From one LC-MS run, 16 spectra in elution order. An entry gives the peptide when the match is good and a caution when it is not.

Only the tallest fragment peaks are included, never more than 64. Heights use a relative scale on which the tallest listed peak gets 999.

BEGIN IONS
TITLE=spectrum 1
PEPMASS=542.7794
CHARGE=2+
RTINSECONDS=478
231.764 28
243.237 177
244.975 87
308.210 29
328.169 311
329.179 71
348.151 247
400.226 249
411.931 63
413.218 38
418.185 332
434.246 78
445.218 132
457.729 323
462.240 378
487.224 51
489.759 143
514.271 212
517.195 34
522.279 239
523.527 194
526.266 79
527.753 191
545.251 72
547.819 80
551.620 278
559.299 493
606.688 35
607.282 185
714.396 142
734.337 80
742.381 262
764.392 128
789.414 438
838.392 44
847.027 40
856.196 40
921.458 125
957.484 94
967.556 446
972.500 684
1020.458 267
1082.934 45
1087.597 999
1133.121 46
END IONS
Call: not identified

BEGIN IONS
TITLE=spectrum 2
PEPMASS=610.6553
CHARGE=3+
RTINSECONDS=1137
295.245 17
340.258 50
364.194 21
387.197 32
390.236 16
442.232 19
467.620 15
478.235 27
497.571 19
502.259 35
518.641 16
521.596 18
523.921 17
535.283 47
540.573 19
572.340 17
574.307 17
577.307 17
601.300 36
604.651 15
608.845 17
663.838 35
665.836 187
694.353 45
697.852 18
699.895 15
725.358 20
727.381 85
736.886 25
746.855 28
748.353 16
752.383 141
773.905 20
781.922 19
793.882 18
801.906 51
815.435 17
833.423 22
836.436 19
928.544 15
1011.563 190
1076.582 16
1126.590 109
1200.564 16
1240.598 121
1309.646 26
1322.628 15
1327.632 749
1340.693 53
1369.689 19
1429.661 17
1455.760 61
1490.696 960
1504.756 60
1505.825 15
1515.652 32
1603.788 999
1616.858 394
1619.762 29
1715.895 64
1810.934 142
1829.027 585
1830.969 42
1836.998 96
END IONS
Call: LLIYSN[+0.9840]NQRPSGVPDR - 0.15 / LLIYSNN[+0.9840]QRPSGVPDR - 0.15 / LLIYSNNQ[+0.9840]RPSGVPDR - 0.10
Localization is not certain.
Assigned peaks for the leading candidate: y14 at 1603.788, y13 at 1490.696, y12 at 1327.632, y11 at 1240.598, y7 at 727.381, b3 at 340.258, b12-H2O 2+ at 663.838, y3 at 387.197, y7 2+ at 364.194, y13 3+ at 497.571, y14-NH3 2+ at 793.882, b5-H2O at 572.340, int LIY at 390.236, parent-H2O 3+ at 604.651

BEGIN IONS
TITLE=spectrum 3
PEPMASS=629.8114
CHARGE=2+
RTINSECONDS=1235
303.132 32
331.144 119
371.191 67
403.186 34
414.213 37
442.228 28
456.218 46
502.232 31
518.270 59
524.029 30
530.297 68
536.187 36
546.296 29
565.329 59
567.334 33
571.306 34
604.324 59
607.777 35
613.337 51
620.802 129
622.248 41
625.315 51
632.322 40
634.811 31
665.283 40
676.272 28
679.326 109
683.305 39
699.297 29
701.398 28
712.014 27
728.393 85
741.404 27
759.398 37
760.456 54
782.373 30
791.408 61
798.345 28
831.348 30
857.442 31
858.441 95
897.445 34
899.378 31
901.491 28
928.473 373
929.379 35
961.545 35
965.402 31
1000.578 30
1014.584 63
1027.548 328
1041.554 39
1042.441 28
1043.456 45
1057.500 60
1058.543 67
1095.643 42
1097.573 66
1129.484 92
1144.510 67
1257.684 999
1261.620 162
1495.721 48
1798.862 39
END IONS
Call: C[+57.0215]AVAEYGVYVK - 0.99
Precursor error: +1.5 ppm | Specificity: one end was not made by the enzyme | Residues whose order the peaks leave open: C1-A2, G7-K11
Assigned peaks: y8 at 928.473, y9 at 1027.548, parent-H2O 2+ at 620.802, b3 at 331.144, y6 at 728.393, int AVAE at 371.191, y5 at 565.329, y7 at 857.442, b6-H2O at 676.272

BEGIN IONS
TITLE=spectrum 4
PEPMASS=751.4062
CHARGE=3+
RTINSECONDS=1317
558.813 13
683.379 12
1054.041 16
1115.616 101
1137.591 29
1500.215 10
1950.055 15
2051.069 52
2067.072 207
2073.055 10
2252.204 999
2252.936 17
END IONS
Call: LAPLAEDVRGN[+0.9840]LRGNTEGLQK - 0.35
Assigned peaks: parent at 2252.204, y10 at 1115.616, y19-NH3 at 2051.069, b11 at 1137.591

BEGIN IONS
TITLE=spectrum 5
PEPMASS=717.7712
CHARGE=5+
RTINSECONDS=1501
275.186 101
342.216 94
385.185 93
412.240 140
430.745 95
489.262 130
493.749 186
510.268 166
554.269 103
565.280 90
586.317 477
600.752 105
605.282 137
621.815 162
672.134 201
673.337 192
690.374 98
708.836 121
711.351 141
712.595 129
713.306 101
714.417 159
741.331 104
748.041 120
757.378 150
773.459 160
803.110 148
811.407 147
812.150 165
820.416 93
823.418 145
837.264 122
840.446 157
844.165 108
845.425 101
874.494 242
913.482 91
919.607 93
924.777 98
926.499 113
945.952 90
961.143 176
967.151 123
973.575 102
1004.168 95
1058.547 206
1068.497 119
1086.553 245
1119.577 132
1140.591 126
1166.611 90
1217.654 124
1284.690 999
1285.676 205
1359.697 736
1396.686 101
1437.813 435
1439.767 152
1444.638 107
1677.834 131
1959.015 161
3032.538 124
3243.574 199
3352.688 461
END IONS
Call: no peptide assigned

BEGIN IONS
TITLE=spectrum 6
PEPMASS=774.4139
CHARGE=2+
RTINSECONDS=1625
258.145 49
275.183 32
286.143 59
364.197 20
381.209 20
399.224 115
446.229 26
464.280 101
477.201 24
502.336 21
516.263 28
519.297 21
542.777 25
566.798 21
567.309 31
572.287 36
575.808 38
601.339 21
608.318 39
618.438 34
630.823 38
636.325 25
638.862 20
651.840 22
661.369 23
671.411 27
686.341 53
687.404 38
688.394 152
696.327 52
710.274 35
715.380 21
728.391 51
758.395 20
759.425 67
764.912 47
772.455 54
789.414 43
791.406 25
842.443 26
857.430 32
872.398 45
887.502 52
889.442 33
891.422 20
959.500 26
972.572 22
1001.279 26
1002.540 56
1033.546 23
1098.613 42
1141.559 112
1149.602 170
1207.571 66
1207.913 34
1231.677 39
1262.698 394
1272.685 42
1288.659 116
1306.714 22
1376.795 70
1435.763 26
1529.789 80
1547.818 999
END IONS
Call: D[+57.0215]LLFKDSAHGFLK - 0.55 / [+57.0215]-DLLFKDSAHGFLK - 0.35
Localization is not certain.
Assigned peaks for the leading candidate: parent at 1547.818, y11 at 1262.698, y10 at 1149.602, y12 2+ at 688.394, b3 at 399.224, b10 at 1141.559, y4 at 464.280, y7 at 759.425, b2 at 286.143, y9 at 1002.540, a2 at 258.145, b6 at 789.414, y8-NH3 at 857.430, b9 2+ at 542.777, y10-NH3 2+ at 566.798, y5 at 601.339, int LLFK at 502.336, b3-H2O at 381.209

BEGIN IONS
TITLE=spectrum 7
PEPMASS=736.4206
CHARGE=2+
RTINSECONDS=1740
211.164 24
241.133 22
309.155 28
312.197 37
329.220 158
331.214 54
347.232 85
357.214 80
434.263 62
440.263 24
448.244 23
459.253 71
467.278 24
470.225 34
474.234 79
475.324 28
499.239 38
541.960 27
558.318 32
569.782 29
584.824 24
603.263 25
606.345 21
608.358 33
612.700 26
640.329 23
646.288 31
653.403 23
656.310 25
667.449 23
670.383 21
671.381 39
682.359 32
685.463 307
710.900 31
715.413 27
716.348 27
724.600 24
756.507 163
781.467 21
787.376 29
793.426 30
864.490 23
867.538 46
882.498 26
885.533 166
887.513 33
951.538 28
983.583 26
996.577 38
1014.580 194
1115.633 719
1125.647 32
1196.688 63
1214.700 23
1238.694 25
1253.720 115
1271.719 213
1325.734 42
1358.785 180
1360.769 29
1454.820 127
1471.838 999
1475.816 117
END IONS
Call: LSGVTEEAPLKLSK - 0.99
Precursor error: -1.8 ppm | Specificity: one end was not made by the enzyme | Residues whose order the peaks leave open: L1-S2, P9-L10
Assigned peaks: parent at 1471.838, y10 at 1115.633, y6 at 685.463, y12 at 1271.719, y9 at 1014.580, y8 at 885.533, y7 at 756.507, y3-H2O at 329.220, y12-H2O at 1253.720, y3 at 347.232, b4 at 357.214, y11-H2O at 1196.688, y8-H2O 2+ at 434.263, y8-H2O at 867.538, b13 at 1325.734, y9-H2O at 996.577, y10 2+ at 558.318, b8 at 787.376, y4 at 475.324, b7 at 716.348, b12 at 1238.694, y6-H2O at 667.449, y11 at 1214.700

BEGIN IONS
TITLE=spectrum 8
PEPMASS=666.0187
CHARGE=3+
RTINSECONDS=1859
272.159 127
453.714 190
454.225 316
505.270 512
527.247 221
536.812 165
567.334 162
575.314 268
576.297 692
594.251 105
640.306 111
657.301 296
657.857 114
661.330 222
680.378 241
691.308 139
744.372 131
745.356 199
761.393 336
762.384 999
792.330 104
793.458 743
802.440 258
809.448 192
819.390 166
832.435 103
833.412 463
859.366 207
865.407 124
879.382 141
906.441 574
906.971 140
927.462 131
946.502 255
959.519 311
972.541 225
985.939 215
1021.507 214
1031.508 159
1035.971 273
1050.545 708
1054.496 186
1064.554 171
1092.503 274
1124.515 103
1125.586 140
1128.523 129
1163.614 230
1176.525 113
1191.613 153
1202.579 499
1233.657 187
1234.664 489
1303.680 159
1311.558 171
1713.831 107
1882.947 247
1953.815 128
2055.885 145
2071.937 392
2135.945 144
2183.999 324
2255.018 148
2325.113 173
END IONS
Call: LAVTTHGLPC[+57.0215]LAWASAQ[+0.9840]AK - 0.85
Precursor error: +4.7 ppm | Residues whose order the peaks leave open: V3-G7, P9-C10, S15-K19
Assigned peaks: y7 at 762.384, b8 at 793.458, b10 at 1050.545, y6 at 576.297, y17 2+ at 906.441, y5 at 505.270, b12 at 1234.664, y8 at 833.412, y9 at 946.502, y18 at 1882.947, b7 at 680.378, b11 at 1163.614, y7-NH3 at 745.356, y7-H2O at 744.372, int AVT at 272.159

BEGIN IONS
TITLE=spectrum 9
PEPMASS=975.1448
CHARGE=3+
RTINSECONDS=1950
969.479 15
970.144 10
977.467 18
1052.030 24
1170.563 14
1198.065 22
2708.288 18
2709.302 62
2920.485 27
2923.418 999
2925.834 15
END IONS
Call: TLMALGSLAVTKN[+0.9840]DGHYRGDPNWFMK - 0.25 / TLMALGSLAVTKNDGHYRGDPN[+0.9840]WFMK - 0.20
Localization is not certain.
Assigned peaks for the leading candidate: parent at 2923.418, y24 at 2709.302, parent-NH3 3+ at 969.479

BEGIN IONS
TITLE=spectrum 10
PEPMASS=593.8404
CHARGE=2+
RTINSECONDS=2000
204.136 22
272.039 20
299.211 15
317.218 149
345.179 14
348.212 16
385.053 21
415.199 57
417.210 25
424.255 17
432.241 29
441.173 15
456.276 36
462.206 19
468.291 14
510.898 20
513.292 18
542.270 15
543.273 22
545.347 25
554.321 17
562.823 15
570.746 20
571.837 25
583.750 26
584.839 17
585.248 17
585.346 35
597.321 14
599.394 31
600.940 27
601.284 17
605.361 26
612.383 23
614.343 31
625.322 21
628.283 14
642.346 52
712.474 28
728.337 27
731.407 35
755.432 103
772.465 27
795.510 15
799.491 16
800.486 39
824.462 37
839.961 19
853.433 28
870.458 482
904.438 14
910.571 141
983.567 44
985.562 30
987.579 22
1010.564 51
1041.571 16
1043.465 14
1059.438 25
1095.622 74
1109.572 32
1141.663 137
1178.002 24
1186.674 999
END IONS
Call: not identified

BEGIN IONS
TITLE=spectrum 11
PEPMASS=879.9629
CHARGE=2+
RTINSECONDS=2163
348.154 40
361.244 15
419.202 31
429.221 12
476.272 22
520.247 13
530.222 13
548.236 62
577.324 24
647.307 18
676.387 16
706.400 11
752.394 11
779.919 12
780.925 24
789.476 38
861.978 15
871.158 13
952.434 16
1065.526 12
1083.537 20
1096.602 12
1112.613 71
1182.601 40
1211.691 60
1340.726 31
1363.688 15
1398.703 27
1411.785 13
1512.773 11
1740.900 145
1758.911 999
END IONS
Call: ISMSEVDLNVAAPK[+58.0055]VK - 0.30
Assigned peaks: y10 at 1112.613, b5 at 548.236, y11 at 1211.691, b4 at 419.202, y12 at 1340.726, b6 at 647.307, b5-H2O at 530.222, y14 2+ at 779.919

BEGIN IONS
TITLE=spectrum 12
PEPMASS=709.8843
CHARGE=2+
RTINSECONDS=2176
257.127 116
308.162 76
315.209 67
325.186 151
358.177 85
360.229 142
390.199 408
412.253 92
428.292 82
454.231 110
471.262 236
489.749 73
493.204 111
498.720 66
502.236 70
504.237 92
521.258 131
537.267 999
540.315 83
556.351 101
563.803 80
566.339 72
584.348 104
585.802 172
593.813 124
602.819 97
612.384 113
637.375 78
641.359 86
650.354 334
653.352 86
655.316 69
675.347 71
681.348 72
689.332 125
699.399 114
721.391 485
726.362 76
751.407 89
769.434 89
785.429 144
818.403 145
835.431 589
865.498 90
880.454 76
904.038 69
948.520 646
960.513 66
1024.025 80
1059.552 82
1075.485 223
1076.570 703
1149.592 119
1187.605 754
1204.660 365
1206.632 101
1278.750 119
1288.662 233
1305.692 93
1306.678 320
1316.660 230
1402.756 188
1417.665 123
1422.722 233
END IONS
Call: LTQQLNALFQDK - 0.99
Precursor error: -1.7 ppm | Specificity: one end was not made by the enzyme | Residues whose order the peaks leave open: Q10-K12
Assigned peaks: y4 at 537.267, y10-NH3 at 1187.605, y9 at 1076.570, y8 at 948.520, y7 at 835.431, y6 at 721.391, y3 at 390.199, y5 at 650.354, b4 at 471.262, y11-NH3 at 1288.662, b3-H2O at 325.186, y7-NH3 at 818.403, y10-H2O 2+ at 593.813, int QQ at 257.127, b4-NH3 at 454.231, b5 at 584.348, a5 at 556.351, y10 2+ at 602.819, y11 at 1305.692, b7-H2O at 751.407, b7 at 769.434, y11 2+ at 653.352, int TQQ at 358.177, y9-NH3 at 1059.552, b6-NH3 at 681.348, b5-H2O at 566.339

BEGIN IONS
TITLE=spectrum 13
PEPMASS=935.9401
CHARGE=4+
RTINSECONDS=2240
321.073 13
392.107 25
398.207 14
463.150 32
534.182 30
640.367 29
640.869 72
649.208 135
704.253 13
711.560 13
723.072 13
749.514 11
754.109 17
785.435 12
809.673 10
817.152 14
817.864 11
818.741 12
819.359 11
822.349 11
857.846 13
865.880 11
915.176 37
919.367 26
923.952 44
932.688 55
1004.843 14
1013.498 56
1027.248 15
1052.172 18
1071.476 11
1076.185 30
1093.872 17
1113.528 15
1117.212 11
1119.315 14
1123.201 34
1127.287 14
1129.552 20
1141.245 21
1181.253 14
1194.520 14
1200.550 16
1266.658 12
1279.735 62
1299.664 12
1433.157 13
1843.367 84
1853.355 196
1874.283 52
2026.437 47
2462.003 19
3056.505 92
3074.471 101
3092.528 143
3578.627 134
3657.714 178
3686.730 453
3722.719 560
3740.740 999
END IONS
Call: C[+57.0215]C[+57.0215]AAADPHEC[+57.0215]YAKVFDEFK[+162.0528]PLVEEPQNLIK - 0.30 / C[+57.0215]C[+57.0215]AAADPHEC[+57.0215]YAK[+162.0528]VFDEFKPLVEEPQNLIK - 0.10
Localization is not certain.
Assigned peaks for the leading candidate: parent at 3740.740, y24 at 3092.528, b6 at 649.208, y24-H2O at 3074.471, y11 at 1279.735, b4 at 463.150, b5 at 534.182, y11 2+ at 640.367, b3 at 392.107, b19 at 2462.003, b2 at 321.073, y12 2+ at 785.435, y27 3+ at 1117.212

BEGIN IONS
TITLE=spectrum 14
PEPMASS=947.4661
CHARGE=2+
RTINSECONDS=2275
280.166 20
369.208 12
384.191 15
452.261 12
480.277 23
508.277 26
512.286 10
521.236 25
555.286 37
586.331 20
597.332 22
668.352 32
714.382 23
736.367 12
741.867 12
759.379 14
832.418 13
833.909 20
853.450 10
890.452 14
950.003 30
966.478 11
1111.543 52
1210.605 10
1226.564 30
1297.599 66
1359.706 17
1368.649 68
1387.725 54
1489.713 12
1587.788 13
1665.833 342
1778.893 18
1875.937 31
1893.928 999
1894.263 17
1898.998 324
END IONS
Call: DLPSLAADFVESKDVC[+57.0215]K - 0.99
Precursor error: -0.7 ppm | Specificity: one end was not made by the enzyme | Residues whose order the peaks leave open: P3-L5, F9-E11, S12-K13, D14-V15, C16-K17
Assigned peaks: parent at 1893.928, y15 at 1665.833, y12 at 1368.649, y11 at 1297.599, y9 at 1111.543, b7 at 668.352, y10 at 1226.564, b5-H2O at 508.277, y4 at 521.236, b6 at 597.332, y16 at 1778.893, b15 at 1587.788, y6 at 736.367

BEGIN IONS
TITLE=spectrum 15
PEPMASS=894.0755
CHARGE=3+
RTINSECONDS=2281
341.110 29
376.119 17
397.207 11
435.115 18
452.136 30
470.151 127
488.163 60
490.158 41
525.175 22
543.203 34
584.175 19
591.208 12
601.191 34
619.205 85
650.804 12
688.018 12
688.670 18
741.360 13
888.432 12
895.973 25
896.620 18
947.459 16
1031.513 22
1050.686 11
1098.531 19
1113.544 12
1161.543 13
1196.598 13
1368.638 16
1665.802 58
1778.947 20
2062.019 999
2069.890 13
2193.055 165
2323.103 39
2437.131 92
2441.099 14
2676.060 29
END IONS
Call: ENDEMPADLPSLAADFVESKDVC[+57.0215]K - 0.90
Precursor error: +0.1 ppm | Specificity: one end was not made by the enzyme | Residues whose order the peaks leave open: E1-N2, P6-A7, D8-L9, P10-S11, A13-K24
Assigned peaks: y19 at 2062.019, y20 at 2193.055, b4-H2O at 470.151, y22 at 2437.131, b5 at 619.205, b4 at 488.163, y15 at 1665.802, int NDEM at 490.158, b5-H2O at 601.191, b3-H2O at 341.110, y19 2+ at 1031.513, int DEM at 376.119, y17 2+ at 947.459, y12 at 1368.638, y13 2+ at 741.360, y21 2+ at 1161.543, a5 at 591.208, int PADL at 397.207

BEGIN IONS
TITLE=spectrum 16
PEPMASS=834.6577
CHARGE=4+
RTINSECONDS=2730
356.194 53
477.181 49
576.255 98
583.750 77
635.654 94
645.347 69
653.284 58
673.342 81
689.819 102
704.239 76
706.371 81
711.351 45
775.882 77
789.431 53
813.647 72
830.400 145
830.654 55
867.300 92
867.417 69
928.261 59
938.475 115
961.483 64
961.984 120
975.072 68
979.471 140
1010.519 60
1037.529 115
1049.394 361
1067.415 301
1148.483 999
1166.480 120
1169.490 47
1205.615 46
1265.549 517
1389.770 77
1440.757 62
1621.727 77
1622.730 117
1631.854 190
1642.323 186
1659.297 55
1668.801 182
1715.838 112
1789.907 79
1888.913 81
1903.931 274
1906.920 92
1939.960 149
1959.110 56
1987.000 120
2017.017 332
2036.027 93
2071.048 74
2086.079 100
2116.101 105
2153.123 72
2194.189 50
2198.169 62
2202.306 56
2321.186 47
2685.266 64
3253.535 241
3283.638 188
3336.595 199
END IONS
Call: MPC[+57.0215]AEDYLSVVLNQLC[+57.0215]VLHEK[+162.0528]TPVSDR - 0.35
Assigned peaks: b10-H2O at 1148.483, b11 at 1265.549, b9-H2O at 1049.394, b9 at 1067.415, y15-H2O at 1939.960, parent-NH3 4+ at 830.400, y15 2+ at 979.471, b10 at 1166.480, y13 at 1715.838, b7 at 867.300, b6 at 704.239, y16 at 2071.048, parent-NH3 4+ 13C at 830.654, int LNQ at 356.194

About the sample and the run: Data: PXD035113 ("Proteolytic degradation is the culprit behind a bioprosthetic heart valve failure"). Sample organism: Homo sapiens. Enzymatic digestion was performed using trypsin. The instrument used was maXis.